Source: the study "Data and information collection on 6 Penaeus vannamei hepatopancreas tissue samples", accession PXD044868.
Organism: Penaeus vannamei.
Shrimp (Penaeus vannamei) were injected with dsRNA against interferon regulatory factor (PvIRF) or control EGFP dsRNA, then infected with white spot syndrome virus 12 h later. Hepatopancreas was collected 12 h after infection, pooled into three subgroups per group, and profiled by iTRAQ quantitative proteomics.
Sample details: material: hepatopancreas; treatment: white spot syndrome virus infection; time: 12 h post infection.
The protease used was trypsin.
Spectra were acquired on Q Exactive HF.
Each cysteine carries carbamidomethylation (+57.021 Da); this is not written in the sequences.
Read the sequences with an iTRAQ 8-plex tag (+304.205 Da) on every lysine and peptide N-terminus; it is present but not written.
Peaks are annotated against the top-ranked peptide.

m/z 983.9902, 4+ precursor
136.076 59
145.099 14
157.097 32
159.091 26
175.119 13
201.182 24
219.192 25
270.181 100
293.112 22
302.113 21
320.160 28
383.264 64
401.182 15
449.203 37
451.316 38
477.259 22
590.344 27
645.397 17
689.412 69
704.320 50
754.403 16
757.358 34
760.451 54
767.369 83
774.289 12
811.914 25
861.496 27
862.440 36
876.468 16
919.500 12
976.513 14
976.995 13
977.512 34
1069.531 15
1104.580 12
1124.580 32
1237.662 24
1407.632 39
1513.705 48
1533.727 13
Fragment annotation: 136.076 (imm(Y)) | 159.091 (imm(W)) | 302.113 (int. WD) | 401.182 (int. VWD) | 451.316 (y1) | 477.259 (b2) | 590.344 (b3) | 645.397 (y3) | 689.412 (b4) | 754.403 (y11^2) | 760.451 (b5) | 811.914 (y12^2) | 861.496 (b6) | 862.440 (y13^2) | 876.468 (y5) | 977.512 (y6) | 1069.531 (y16^2) | 1104.580 (b9) | 1124.580 (y7) | 1237.662 (y8) | 1533.727 (b13)
Peptide candidates:
- GDLVATGGEDDQAYVWDITN[+0.9840]GNVLFTCAGHK (probable, 95%)
Calculated monoisotopic mass: 3931.9148 Da; Mass error: +4.3 ppm; Matched intensity: 47%; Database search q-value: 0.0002; Protein: Angio-associated migratory cell protein (C7M84_021912, A0A3R7MLI3); Taxon: Penaeus vannamei; Order not shown by the fragments: G1-D2, G7-E9, D10-A13, Y14-V15, W16-I18, G21-V23, C27-A28, G29-H30